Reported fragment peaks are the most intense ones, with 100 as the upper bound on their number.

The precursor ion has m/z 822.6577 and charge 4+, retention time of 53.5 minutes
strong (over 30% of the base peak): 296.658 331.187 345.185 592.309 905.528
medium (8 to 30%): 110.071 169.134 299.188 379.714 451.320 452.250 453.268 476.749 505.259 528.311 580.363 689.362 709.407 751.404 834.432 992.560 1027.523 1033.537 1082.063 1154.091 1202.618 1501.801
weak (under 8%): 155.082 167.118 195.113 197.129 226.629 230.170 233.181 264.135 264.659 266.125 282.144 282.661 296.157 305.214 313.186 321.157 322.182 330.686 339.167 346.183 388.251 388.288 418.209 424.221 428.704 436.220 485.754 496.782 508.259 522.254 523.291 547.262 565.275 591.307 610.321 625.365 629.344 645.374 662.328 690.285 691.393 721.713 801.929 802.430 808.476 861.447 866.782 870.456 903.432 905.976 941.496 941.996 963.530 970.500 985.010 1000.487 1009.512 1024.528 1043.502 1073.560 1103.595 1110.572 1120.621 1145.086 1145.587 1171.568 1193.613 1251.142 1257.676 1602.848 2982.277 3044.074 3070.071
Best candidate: [TMTpro]-M[Oxidation]AS[Phospho]PPPSGPPSAAHTPFHQSPVEEK[TMTpro]
Confidence: almost certain
Formula: C130[13C]14H222N33[15N]4O46PS; Precursor error: +1.1 ppm; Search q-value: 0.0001; Measured neutral mass: 3286.602 Da; Order taken from the database: P16-F17
Peak identities: 592.309 b3-H3PO4, 905.528 y5, 709.407 y3, 992.560 y6, 451.320 y1, 1202.618 y20(2+), 689.362 y16(3+), 580.363 y2, 1033.537 y16(2+), 1501.801 y10, 452.250 b1, 110.071 imm. H, 1082.063 y17(2+), 1027.523 b8-H3PO4, 453.268 y5(2+), 834.432 y21(3+), 751.404 y10(2+), 1154.091 y19(2+), 169.134 internal PV-CO, 1110.572 y18(2+), 1193.613 y20-H2O(2+), 1120.621 y7, 808.476 y4, 1251.142 y21(2+), 305.214 cleaved tag, 721.713 y17(3+), 1145.587 y19-NH3(2+), 802.430 y11(2+) M+1, 861.447 y12-H2O(2+), 870.456 y12(2+), 629.344 y8(2+), 1257.676 y8, 1024.528 y16-H2O(2+), 436.220 internal PPPSG, 690.285 b3, 985.010 y15(2+), 339.167 internal PPSG, 905.976 y13(2+), 866.782 y22(3+), 941.996 y14(2+) M+1, 496.782 y6(2+), 970.500 b7-H3PO4, 264.135 internal PPS-H2O, 801.929 y11(2+), 523.291 b2, 1103.595 y7-NH3, 197.129 internal PV, 155.082 internal GP, 195.113 internal PP, 282.144 internal PPS, 941.496 y14(2+), 1073.560 y17-NH3(2+), 1602.848 y11, 903.432 b23(3+), 691.393 y3-H2O, 266.125 internal HQ, 424.221 internal PPSAA, 167.118 internal PP-CO, 565.275 internal PSAAHT, 1145.086 y19-H2O(2+)

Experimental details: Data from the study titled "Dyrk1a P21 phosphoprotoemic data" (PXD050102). The biological material was derived from Mus musculus. The study characterises knock-in mice carrying a human autism-linked Dyrk1a frameshift mutation (I48K) and tests whether early chronic lithium treatment rescues their phenotypes. Whole-brain phospho-proteomes were compared between wild-type and mutant mice, vehicle- or lithium-treated, at postnatal day 21. Only two fraction runs are deposited, so each run likely holds several conditions. Conditions of this sample: material: whole brain; time: postnatal day 21; extract: phosphopeptide immunoaffinity enrichment. Proteolytic enzyme: trypsin. Instrument and fragmentation method: Orbitrap Fusion, HCD.